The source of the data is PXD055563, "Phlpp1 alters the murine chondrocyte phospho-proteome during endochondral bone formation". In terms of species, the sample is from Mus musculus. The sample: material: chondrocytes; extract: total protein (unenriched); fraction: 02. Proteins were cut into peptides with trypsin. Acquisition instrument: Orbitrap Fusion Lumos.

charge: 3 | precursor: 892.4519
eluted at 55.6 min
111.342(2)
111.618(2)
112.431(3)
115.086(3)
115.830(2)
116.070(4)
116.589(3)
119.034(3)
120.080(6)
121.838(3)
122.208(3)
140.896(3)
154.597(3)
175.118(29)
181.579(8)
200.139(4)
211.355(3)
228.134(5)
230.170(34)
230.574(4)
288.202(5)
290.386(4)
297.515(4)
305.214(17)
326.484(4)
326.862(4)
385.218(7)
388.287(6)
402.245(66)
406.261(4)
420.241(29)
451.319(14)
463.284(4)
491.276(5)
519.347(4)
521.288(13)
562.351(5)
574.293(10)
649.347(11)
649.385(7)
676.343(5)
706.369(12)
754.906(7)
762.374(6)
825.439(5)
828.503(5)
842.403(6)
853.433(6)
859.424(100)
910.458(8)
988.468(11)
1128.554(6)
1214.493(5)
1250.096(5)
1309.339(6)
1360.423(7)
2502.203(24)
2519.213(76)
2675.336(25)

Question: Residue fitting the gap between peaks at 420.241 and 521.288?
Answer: It works out to 101.047, which fits threonine (T) (residue mass 101.048).

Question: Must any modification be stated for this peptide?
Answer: Yes, as follows: a TMTpro tag on the N-terminus and a TMTpro tag on K10.

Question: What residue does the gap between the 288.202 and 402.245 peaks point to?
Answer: gap=114.043; residue=asparagine (N); residue mass=114.043

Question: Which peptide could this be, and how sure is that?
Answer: (+304.21)-DTQGFGEESK(+304.21)EPSTGDNIR
Estimated probability: 0.99

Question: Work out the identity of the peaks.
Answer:
m/z 175.118: y(1)
m/z 288.202: y(2)
m/z 402.245: y(3)
m/z 574.293: y(5)
m/z 762.374: y(7)
m/z 859.424: y(8)
m/z 988.468: y(9)
m/z 1128.554: y(18)^2
m/z 420.241: b(1)
m/z 521.288: b(2)
m/z 649.347: b(3)
m/z 706.369: b(4)
m/z 853.433: b(5)
m/z 910.458: b(6)
m/z 385.218: y(3)-NH3
m/z 842.403: y(8)-NH3
m/z 825.439: a(5)
m/z 2675.336: precursor
m/z 200.139: NI-CO internal
m/z 228.134: NI internal
m/z 562.351: K(+304.21)E internal
m/z 649.385: ESK(+304.21) internal
m/z 120.080: Imm-F
m/z 305.214: tag ion

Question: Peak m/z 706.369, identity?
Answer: m/z 706.369 = b(4); the first 4 residues (DTQG), charge 1+.